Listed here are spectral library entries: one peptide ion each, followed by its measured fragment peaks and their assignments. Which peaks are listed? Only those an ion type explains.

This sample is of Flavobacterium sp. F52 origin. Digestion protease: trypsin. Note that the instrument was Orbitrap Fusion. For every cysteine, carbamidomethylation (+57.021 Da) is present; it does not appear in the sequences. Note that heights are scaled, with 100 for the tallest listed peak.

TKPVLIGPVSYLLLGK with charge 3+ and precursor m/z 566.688
212.142 5 b2-H2O
230.154 4 b2
309.191 5 b3-H2O
310.211 19 internal-PVL
317.217 21 y3
383.263 5 internal-VLIG
403.762 4 b8++
423.297 8 internal-PVLI
430.295 20 y4
480.315 6 internal-PVLIG
495.306 62 y9++
514.809 4 y10-H2O++
523.812 28 y10++
539.355 34 b5
543.386 22 y5
652.440 34 b6
677.923 7 y13-NH3++
706.447 38 y6
709.459 82 b7
734.957 9 y14++
735.457 16 y14++ iso1
793.480 100 y7
892.544 22 y8
989.604 14 y9
1046.627 16 y10
Posterior probability: 99%